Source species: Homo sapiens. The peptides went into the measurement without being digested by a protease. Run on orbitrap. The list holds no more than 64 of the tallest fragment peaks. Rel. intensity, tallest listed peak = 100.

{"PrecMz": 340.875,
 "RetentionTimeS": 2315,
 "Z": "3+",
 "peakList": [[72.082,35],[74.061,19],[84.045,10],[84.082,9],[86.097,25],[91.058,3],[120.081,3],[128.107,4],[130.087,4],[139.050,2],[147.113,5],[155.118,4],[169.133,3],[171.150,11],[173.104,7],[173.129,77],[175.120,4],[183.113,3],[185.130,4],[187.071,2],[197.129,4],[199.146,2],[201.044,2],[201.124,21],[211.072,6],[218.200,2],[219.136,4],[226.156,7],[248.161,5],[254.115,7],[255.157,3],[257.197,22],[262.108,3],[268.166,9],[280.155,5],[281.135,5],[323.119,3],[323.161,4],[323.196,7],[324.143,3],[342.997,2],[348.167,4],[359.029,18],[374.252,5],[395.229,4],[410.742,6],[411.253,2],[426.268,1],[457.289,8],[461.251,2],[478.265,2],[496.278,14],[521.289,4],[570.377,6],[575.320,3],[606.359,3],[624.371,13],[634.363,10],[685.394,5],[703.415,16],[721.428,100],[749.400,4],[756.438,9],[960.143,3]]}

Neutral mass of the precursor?
That works out to 1019.603 Da: (m/z − 1.00728) × 3.

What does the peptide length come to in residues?
Peptide length = 9 residues.

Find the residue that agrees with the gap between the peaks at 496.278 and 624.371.
Spacing 128.093 -> lysine (K), residue mass 128.095.

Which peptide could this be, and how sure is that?
TVVPKTFTK
Certainty: very high, 99%
Alternative assignments: none close

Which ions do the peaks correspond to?
mz,ion
147.113,y1
74.061,y1^2
248.161,y2
395.229,y3
496.278,y4
624.371,y5
721.428,y6
410.742,y7^2
201.124,b2
130.087,y1-17
478.265,y4-18
606.359,y5-18
703.415,y6-18
183.113,b2-18
756.438,b7-17
173.129,a2
169.133,int. VP-28
171.150,int. VV-28
197.129,int. VP
199.146,int. VV
226.156,int. PK
575.320,int. PKTFT
72.082,V immonium
84.082,K-17 immonium
120.081,F immonium

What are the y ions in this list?
y1, y2, y3, y4, y5, y6 and y7.

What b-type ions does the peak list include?
b2.

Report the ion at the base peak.
mz=721.428; ion=y6; description=the last 6 residues (PKTFTK), charge 1+

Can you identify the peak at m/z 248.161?
The m/z 248.161 peak is y2, meaning the last 2 residues (TK), charge 1+.